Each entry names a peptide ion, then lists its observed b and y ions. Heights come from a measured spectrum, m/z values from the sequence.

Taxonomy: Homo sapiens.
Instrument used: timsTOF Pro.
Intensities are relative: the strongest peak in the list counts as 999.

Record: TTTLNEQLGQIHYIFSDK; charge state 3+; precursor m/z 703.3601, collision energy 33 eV
203.103 999 <b2> / 304.150 488 <b3> / 349.172 220 <y3> / 455.227 673 <y7^2> / 496.240 244 <y4> / 511.769 641 <y8^2> / 531.277 417 <b5> / 575.798 385 <y9^2>
604.309 480 <y10^2> / 609.324 460 <y5> / 660.320 220 <b6> / 660.851 260 <y11^2> / 772.388 216 <y6> / 788.378 75 <b7> / 789.402 535 <y13^2> / 846.423 551 <y14^2>
902.965 405 <y15^2> / 909.446 346 <y7> / 953.489 326 <y16^2> / 1004.013 334 <y17^2> / 1022.531 268 <y8> / 1150.589 401 <y9> / 1207.611 220 <y10> / 1320.695 122 <y11>
1577.796 224 <y13>

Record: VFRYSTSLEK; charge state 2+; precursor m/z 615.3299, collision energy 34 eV
276.155 638 <y2> / 389.239 999 <y3> / 476.271 598 <y4> / 577.319 592 <y5> / 664.351 828 <y6> / 827.415 447 <y7>

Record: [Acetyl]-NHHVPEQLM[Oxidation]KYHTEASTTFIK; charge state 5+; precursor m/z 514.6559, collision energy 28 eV
260.197 422 <y2> / 348.700 726 <y6^2> / 442.704 999 <b7^2> / 627.300 968 <b5> / 649.325 714 <y11^2> / 718.343 521 <b11^2> / 786.872 726 <b12^2> / 884.401 490 <b7>
997.485 751 <b8>

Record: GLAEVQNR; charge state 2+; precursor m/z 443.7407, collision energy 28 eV
242.150 614 <b3> / 289.162 999 <y2> / 417.220 536 <y3> / 516.289 760 <y4> / 645.331 409 <y5> / 716.369 931 <y6>

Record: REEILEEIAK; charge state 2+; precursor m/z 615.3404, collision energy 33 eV
218.150 821 <y2> / 331.234 575 <y3> / 415.194 800 <b3> / 460.277 540 <y4> / 528.278 356 <b4> / 641.362 630 <b5> / 702.403 493 <y6> / 770.404 855 <b6>
815.487 82 <y7> / 899.447 999 <b7> / 1012.531 759 <b8> / 1083.568 349 <b9>